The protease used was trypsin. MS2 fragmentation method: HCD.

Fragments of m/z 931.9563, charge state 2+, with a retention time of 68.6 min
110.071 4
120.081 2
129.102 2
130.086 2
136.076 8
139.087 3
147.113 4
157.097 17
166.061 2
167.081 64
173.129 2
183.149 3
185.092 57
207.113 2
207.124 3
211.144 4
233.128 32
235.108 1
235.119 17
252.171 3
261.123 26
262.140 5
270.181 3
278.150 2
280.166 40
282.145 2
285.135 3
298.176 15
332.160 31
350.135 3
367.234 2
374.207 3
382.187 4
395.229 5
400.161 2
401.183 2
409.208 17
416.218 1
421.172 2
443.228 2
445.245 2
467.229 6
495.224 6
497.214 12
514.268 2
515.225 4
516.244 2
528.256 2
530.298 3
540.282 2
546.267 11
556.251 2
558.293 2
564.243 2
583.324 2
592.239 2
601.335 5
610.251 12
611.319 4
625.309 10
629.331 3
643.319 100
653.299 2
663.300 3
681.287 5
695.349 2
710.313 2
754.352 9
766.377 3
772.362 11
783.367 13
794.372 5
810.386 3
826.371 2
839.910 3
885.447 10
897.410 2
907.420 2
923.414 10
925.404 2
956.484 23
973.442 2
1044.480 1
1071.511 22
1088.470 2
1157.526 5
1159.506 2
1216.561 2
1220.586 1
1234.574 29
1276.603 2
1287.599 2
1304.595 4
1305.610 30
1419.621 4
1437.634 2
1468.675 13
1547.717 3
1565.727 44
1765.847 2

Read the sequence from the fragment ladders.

Precursor: m/z 931.9563; charge: 2+; neutral mass: 1861.898 Da.

The y ladder begins at 19.018 (water plus a proton) and is read from the C-terminus:
y1 147.113: +128.095 = K
y2 262.140: +115.027 = D
y3 409.208: +147.068 = F
y4 546.267: +137.059 = H
y5 643.319: +97.052 = P
y6 772.362: +129.043 = E
y7 885.447: +113.085 = L/I
y8 956.484: +71.037 = A
y9 1071.511: +115.027 = D
y10 1234.574: +163.063 = Y
y11 1305.610: +71.036 = A
y12 1468.675: +163.065 = Y
y13 1565.727: +97.052 = P
y15 1765.847: +200.120 = a gap that may be L/I + S, or T + V (this step gives no order)
Step from the last y ion to MH+: 97.06 = P

The b series goes from the N-terminus, and its starting value is a proton (1.007):
b2 185.092: +184.085 = a gap that may be P + S (this step gives no order)
b3 298.176: +113.084 = L/I
b4 395.229: +97.053 = P
b5 558.293: +163.064 = Y
b6 629.331: +71.038 = A
b8 907.420: +278.089 = a gap that may be D + Y, or F + M, or M + M(+15.99) (this step gives no order)
b ion 1220.586: +313.166 = a stretch of undetermined residues

Across the two ladders, b 185.092 to the complement of y 1765.847: 87.03 = S

The peptide assignment is PSLPYAYDALEPHFDK, for which the calculated mass is 1861.889 Da. These steps cannot tell L from I.

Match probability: 99%
Ions assigned:
- y1+ +K, 147.113
- y2+ +D, 262.140
- y3+ +F, 409.208
- y4+ +H, 546.267
- y5+ +P, 643.319
- y6+ +E, 772.362
- y7+ +L, 885.447
- y8+ +A, 956.484
- y9+ +D, 1071.511
- y10+ +Y, 1234.574
- y11+ +A, 1305.610
- y12+ +Y, 1468.675
- y13+ +P, 1565.727
- y13++, 783.367
- y14++ +L, 839.910
- y15+ +S, 1765.847
- b2+ +PS, 185.092
- b3+ +L, 298.176
- b4+ +P, 395.229
- b5+ +Y, 558.293
- b6+ +A, 629.331
- b8+ +YD, 907.420
- b11+ +ALE, 1220.586
- y1-H2O+, 129.102
- y1-NH3+, 130.086
- y4-H2O+, 528.256
- y5-H2O+, 625.309
- y6-H2O+, 754.352
- y10-H2O+, 1216.561
- y11-H2O+, 1287.599
- y13-H2O+, 1547.717
- b2-H2O+, 167.081
- b3-H2O+, 280.166
- b5-H2O+, 540.282
- b6-H2O+, 611.319
- a2+, 157.097
- a3+, 270.181
- a4+, 367.234
- a5+, 530.298
- a6+, 601.335
- int. LP-CO, 183.149
- int. YA-CO, 207.113
- int. PH-CO, 207.124
- int. LP, 211.144
- int. PY-CO, 233.128
- int. YA, 235.108
- int. PH, 235.119
- int. PY, 261.123
- int. HF, 285.135
- int. PYA, 332.160
- int. AYD, 350.135
- int. LPY, 374.207
- int. PHF, 382.187
- int. HFD, 400.161
- int. AYDA, 421.172
- int. LPYA, 445.245
- int. PYAY, 495.224
- int. PHFD, 497.214
- int. PYAYD, 610.251
- int. PYAYDA, 681.287
- Imm-H, 110.071
- Imm-F, 120.081
- Imm-Y, 136.076